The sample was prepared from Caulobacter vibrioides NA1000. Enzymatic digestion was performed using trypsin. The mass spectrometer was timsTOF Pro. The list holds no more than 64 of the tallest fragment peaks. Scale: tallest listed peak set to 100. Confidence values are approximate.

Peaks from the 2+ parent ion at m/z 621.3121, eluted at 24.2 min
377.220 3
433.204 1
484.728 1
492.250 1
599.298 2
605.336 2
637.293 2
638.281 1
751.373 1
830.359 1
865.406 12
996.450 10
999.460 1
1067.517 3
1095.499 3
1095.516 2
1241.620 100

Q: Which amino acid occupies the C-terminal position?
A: Lysine (K)

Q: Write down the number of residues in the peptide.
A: Peptide length = 10 residues.

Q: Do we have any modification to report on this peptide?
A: The answer is no.

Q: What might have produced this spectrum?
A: TTRYDIDMVK 0.99

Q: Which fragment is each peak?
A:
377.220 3 y3
433.204 1 b7++
484.728 1 unknown
492.250 1 y4
599.298 2 unknown
605.336 2 y5
637.293 2 b5
638.281 1 unknown
751.373 1 unknown
830.359 1 unknown
865.406 12 b7
996.450 10 b8
999.460 1 unknown
1067.517 3 a9
1095.499 3 unknown
1095.516 2 b9
1241.620 100 p

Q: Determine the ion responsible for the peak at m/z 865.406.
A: At m/z 865.406 the ion is b7, which denotes the first 7 residues (TTRYDID), charge 1+.

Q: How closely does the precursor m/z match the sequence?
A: Using the theoretical m/z of 621.3134, one obtains an error of -2.0 ppm.

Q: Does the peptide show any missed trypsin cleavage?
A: 1, namely after R3.